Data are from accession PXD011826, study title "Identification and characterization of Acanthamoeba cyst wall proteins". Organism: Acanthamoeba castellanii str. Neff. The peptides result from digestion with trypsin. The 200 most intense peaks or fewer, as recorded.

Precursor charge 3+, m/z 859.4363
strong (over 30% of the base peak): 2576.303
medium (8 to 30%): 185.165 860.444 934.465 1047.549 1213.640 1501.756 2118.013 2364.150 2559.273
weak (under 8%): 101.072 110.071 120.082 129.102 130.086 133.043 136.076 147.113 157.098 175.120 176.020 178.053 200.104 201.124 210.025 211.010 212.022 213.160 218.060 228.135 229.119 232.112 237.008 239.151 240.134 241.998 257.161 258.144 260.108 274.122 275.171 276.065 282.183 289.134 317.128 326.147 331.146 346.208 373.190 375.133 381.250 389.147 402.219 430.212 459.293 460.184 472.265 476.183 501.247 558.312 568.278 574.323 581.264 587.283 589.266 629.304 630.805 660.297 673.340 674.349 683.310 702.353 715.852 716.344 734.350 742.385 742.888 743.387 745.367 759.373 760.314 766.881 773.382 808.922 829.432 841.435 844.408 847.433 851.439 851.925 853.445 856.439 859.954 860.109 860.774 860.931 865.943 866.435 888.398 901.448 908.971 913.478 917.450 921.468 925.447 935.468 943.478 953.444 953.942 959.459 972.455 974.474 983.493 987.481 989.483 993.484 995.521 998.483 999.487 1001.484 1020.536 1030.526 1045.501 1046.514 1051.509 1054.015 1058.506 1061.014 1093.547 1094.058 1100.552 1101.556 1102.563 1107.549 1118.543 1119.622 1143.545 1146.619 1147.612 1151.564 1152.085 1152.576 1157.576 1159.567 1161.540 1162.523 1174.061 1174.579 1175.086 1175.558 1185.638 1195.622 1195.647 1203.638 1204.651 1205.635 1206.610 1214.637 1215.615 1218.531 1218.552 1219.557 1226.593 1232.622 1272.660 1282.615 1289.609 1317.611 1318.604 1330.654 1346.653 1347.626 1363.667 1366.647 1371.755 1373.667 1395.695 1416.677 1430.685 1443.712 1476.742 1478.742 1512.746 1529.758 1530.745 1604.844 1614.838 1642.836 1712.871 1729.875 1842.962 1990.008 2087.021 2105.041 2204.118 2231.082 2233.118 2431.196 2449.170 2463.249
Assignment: LVC[Carbamidomethyl]VDRNDKLC[Carbamidomethyl]GVLSLC[Carbamidomethyl]DLAQK - 99%
Modifications: carbamidomethylation on C3, carbamidomethylation on C11 and carbamidomethylation on C17 | Chemical formula: C107H186N32O35S3 | Calculated monoisotopic mass: 2575.2920 Da | Precursor error: -1.9 ppm | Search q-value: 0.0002 | Source protein: CBS domain containing protein (ACA1_246090, L8GMN2) | Taxon: Acanthamoeba castellanii | Measured neutral mass: 2575.287 Da | Stretches of unproven order: L1-V2, N7-D8
Fragment annotation: 101.072 immonium Q, 129.102 y1-H2O+, 130.086 y1-NH3+, 133.043 immonium C(cam), 147.113 y1+, 157.098 GV internal, 185.165 a2+, 200.104 AQ internal, 201.124 LS internal, 213.160 b2+, 218.060 C[Carbamidomethyl]G internal, 229.119 DL internal, 232.112 VC[Carbamidomethyl]-CO internal, 257.161 y2-H2O+, 258.144 y2-NH3+, 260.108 VC[Carbamidomethyl] internal, 274.122 LC[Carbamidomethyl] internal, 275.171 y2+, 276.065 C[Carbamidomethyl]D internal, 317.128 C[Carbamidomethyl]GV internal, 331.146 LC[Carbamidomethyl]G internal, 346.208 y3+, 373.190 b3+, 375.133 C[Carbamidomethyl]VD internal, 389.147 LC[Carbamidomethyl]D internal, 402.219 KLC[Carbamidomethyl] internal, 430.212 LC[Carbamidomethyl]GV internal, 459.293 y4+, 460.184 C[Carbamidomethyl]DLA internal, 476.183 SLC[Carbamidomethyl]D internal, 574.323 y5+, 587.283 b5+, 673.340 y12-H2O++, 715.852 b12++, 716.344 y6-H2O+, 734.350 y6+, 743.387 b6+, 847.433 y7+, 851.439 y15-H2O++, 851.925 y15-NH3++, 856.439 b15-H2O++, 934.465 y8+, 935.468 y8+ M+1, 972.455 b8+, 993.484 b17-NH3++, 995.521 y17++, 1030.526 y9-NH3+, 1047.549 y9+, 1093.547 y19-H2O++, 1100.552 b9+, 1101.556 b9+ M+1, 1102.563 y19++, 1107.549 b19-NH3++, 1146.619 y10+, 1151.564 b20++, 1174.061 y20-NH3++, 1185.638 y11-H2O+, 1195.622 b10-H2O+, 1203.638 y11+, 1204.651 y11+ M+1, 1213.640 b10+, 1214.637 b10+ M+1, 1346.653 y12-NH3+, 1363.667 y12+, 1373.667 b11+, 1430.685 b12+, 1476.742 y13+, 1501.756 a13+, 1529.758 b13+, 1604.844 y14+, 1614.838 a14+, 1642.836 b14+, 1729.875 b15+, 1842.962 b16+, 1990.008 y17+, 2087.021 y18-H2O+, 2105.041 y18+, 2118.013 b18+, 2204.118 y19+, 2231.082 b19+, 2364.150 y20+, 2576.303 prec+